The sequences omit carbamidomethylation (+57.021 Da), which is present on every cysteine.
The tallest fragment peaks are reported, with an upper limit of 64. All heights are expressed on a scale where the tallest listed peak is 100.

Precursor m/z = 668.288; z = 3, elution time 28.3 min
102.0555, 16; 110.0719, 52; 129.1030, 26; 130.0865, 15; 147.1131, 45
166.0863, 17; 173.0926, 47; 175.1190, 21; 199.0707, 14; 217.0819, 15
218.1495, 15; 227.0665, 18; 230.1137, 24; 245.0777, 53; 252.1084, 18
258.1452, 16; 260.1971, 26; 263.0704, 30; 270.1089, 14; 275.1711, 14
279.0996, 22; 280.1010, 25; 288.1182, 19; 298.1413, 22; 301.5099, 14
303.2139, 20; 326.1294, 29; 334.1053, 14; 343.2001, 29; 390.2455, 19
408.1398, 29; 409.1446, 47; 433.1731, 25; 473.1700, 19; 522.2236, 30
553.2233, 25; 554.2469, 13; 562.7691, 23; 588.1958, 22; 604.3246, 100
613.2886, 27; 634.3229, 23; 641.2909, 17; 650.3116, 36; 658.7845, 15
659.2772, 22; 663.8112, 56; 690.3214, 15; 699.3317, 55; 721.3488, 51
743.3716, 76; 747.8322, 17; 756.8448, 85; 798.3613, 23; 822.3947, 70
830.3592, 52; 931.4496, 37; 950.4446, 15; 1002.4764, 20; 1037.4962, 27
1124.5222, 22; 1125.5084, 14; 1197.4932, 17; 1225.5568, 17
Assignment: EDVM(ox)DATTSSQTSSEDRK
Confidence: 0.99
Elemental formula: C76H127N23O38S | Residues whose order the peaks leave open: E1-D2, S14-D16
Fragment matches: 147.11 [y(1)] | 303.21 [y(2)] | 634.32 [y(5)] | 721.35 [y(6)] | 822.39 [y(7)] | 950.44 [y(8)] | 1037.50 [y(9)] | 1124.52 [y(10)] | 562.77 [y(10)++] | 1225.56 [y(11)] | 613.29 [y(11)++] | 663.81 [y(12)++] | 699.33 [y(13)++] | 756.84 [y(14)++] | 830.36 [y(15)++] | 245.08 [b(2)] | 129.10 [y(1)-H2O] | 130.09 [y(1)-NH3] | 554.25 [y(10)-NH3++] | 690.32 [y(13)-H2O++] | 747.83 [y(14)-H2O++] | 798.36 [y(15)-CH4SO++] | 227.07 [b(2)-H2O] | 473.17 [b(4)-H2O] | 588.20 [b(5)-H2O] | 102.06 [a(1)] | 217.08 [a(2)] | 173.09 [int(AT)] | 230.11 [int(QT)] | 263.07 [int(M(ox)D)] | 270.11 [int(DAT-H2O)] | 288.12 [int(DAT)] | 334.11 [int(M(ox)DA)] | 433.17 [int(VM(ox)DA)]

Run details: A survey of the proteomes of about 100 taxonomically diverse organisms from all kingdoms of life (bacteria, archaea, protists, fungi, plants, animals), measured with one standardized workflow using a microstructured chromatography column. Eukaryotic digests were split into 8 high-pH reversed-phase fractions, while prokaryotes were measured as single runs. The data are used to compare proteome composition across species and to train peptide property prediction. Sample conditions: organism: Gallus gallus; fraction: high-pH fraction 7. Protein digestion was performed with trypsin. Tandem mass spectra were obtained on Q Exactive by means of HCD fragmentation.